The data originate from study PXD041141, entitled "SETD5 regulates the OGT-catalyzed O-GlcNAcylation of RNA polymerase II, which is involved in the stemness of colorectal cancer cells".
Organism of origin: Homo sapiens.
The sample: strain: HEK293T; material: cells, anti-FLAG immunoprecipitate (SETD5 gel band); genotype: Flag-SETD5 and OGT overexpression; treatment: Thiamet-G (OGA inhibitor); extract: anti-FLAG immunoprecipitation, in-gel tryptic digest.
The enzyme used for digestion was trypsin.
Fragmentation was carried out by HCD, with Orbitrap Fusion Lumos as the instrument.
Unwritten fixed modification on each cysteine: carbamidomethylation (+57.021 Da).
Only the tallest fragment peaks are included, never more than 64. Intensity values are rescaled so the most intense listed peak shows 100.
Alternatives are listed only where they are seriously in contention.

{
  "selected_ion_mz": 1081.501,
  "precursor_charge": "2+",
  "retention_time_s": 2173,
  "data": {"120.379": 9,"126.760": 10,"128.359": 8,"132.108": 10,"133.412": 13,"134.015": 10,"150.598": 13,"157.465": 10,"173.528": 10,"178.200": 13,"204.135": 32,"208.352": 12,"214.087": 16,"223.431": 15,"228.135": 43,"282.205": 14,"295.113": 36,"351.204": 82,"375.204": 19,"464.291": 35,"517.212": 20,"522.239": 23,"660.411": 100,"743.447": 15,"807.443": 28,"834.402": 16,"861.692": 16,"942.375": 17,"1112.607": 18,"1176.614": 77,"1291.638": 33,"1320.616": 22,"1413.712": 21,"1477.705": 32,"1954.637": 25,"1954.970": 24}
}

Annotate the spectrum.
204.14  y(2)+ +GK
351.20  y(3)+ +F
464.29  y(4)+ +I
660.41  y(6)+ +PV
807.44  y(7)+ +M(ox)
1176.61  y(11)+
1291.64  y(12)+ +D
1477.71  y(14)+ +GE
228.14  b(2)+ +VQ
375.20  b(3)+ +F
522.24  b(4)+ +M(ox)
743.45  y(7)-CH4SO+
1112.61  y(11)-CH4SO+
1413.71  y(14)-CH4SO+
295.11  internal-FM(ox)
517.21  internal-PSNAM(ox)

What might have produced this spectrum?
#1 VQFM(ox)YGEDPSNAM(ox)PVIFGK | 99%